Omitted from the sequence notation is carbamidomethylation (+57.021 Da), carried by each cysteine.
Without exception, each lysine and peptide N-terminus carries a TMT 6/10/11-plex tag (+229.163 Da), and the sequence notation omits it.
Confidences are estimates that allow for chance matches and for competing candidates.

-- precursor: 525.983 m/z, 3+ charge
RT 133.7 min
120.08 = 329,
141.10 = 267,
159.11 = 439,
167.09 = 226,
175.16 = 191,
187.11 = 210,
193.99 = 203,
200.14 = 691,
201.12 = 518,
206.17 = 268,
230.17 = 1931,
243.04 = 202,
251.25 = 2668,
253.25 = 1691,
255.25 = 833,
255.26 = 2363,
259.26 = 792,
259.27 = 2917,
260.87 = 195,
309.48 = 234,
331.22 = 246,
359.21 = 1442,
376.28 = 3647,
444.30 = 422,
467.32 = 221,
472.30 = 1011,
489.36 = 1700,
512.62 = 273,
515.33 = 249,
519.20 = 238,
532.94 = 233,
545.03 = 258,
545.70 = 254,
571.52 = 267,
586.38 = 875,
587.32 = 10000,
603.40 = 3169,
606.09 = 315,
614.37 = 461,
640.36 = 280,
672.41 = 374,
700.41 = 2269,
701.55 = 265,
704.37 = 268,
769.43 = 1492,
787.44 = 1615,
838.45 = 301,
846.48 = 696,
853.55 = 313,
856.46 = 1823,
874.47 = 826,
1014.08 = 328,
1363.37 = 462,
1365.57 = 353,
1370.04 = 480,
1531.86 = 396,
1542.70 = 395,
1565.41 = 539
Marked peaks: 376.28 -> y1, 489.36 -> y2, 603.40 -> y3, 359.21 -> b1, 472.30 -> b2, 587.32 -> b3, 700.41 -> b4, 787.44 -> b5, 874.47 -> b6, 586.38 -> y3-NH3, 769.43 -> b5-H2O, 856.46 -> b6-H2O, 331.22 -> a1, 444.30 -> a2, 672.41 -> a4, 846.48 -> a6, 159.11 -> int. SV-CO, 187.11 -> int. SV, 201.12 -> int. LS, 230.17 -> cleaved tag
First choice: EIDLSSVNLK
Confidence: high
Formula: C64[13C]8H124N14[15N]2O22
Calculated mass: 1574.9285 Da
Cleavages seen: 9 of 9
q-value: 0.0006
Protein match: Mesencephalic astrocyte-derived neurotrophic factor homolog (MGAL_10B080209, A0A8B6DAP3)
Location: 122-131
Protein's organism: Mytilus galloprovincialis
Precursor neutral mass: 1574.927 Da
Residues whose order the peaks leave open: none

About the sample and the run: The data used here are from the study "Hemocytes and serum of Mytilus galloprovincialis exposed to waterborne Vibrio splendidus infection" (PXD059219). Sample species: Mytilus galloprovincialis. Digestion: trypsin. For these measurements the instrument was LTQ Orbitrap Elite.